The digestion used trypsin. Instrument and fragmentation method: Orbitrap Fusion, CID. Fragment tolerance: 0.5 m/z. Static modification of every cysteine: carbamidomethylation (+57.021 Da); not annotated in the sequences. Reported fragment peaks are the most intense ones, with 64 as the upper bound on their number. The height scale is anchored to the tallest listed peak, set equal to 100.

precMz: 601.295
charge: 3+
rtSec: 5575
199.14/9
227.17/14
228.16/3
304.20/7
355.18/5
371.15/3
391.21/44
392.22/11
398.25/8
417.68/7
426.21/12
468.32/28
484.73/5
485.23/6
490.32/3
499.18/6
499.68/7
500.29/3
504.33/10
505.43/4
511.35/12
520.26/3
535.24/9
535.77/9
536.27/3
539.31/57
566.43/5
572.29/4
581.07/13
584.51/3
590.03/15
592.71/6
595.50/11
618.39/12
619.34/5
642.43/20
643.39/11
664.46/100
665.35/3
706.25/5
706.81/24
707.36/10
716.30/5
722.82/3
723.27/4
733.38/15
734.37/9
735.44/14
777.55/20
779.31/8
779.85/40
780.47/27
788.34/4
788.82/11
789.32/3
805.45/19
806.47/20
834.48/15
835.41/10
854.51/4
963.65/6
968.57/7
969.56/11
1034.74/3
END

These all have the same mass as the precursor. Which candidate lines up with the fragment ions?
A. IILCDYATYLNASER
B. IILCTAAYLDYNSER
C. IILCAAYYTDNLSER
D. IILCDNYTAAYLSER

C, sequence IILCAAYYTDNLSER. Ion matches (b and y): 5 for A, 7 for B, 15 for C and 6 for D.

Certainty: 0.99
Matched peaks: a(2)+ (199.14) | b(2)+ (227.17) | y(2)+ (304.20) | y(3)+ (391.21) | y(3)+ M+1 (392.22) | y(7)++ (417.68) | b(8)++ (484.73) | y(8)++ (499.18) | y(4)+ (504.33) | y(4)+ M+1 (505.43) | b(9)++ (535.24) | y(9)++ (581.07) | prec-H2O+++ (595.50) | y(5)+ (618.39) | y(5)+ M+1 (619.34) | b(6)+ (642.43) | b(6)+ M+1 (643.39) | b(12)++ (706.81) | y(6)-NH3+ (716.30) | y(12)-H2O++ (722.82) | y(6)+ (733.38) | y(6)+ M+1 (734.37) | y(13)-H2O++ or y(13)-NH3++ (779.85) | y(13)++ (788.82) | b(7)+ (805.45) | y(7)+ (834.48) | y(7)+ M+1 (835.41) | b(8)+ (968.57)